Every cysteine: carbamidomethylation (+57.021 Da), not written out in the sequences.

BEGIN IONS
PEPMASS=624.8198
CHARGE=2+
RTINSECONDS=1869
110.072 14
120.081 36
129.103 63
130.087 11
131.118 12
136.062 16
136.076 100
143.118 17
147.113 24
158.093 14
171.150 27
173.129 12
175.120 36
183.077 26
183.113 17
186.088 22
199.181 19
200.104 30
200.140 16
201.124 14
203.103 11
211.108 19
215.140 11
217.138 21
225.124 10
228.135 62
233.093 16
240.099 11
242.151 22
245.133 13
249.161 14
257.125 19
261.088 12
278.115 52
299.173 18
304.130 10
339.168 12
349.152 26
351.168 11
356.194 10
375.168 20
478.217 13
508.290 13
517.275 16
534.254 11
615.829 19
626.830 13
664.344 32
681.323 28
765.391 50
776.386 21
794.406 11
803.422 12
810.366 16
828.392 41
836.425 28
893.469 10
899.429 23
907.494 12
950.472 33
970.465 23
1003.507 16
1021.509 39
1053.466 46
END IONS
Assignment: LNANATFNIDR - 99%
PTMs: none
Formula: C53H85N17O18
Error: -0.6 ppm
Matched intensity: 30%
Cleavages seen: 7 of 10
Observed mass: 1247.625 Da
Order taken from the database: L1-N2, N8-D10
Peak labels: [(120.081, "Imm-F"), (158.093, "y1-NH3"), (175.120, "y1"), (200.140, "a2"), (211.108, "b2-NH3"), (228.135, "b2"), (257.125, "internal-ANA"), (299.173, "b3"), (517.275, "y4"), (664.344, "y5"), (765.391, "y6"), (836.425, "y7"), (950.472, "y8"), (1003.507, "y9-H2O"), (1021.509, "y9")]
Probably co-isolated: YNAAFFNDASK (2+), giving y1 147.113, b2 278.115, b3 349.152, y5 534.254, y6 681.323, y7 828.392, y8 899.429, y9 970.465

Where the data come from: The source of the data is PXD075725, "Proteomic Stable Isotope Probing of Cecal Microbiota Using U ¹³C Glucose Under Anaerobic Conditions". Recorded for this sample: organism: mouse cecal microbiota; treatment: 100% U-13C glucose labelling; medium: deoxygenated M9 medium with 0.3 g/L sodium thioglycolate; setting: anaerobic incubation. The digest was prepared with trypsin. The instrument in this experiment was Orbitrap Fusion Lumos; ions were fragmented by HCD.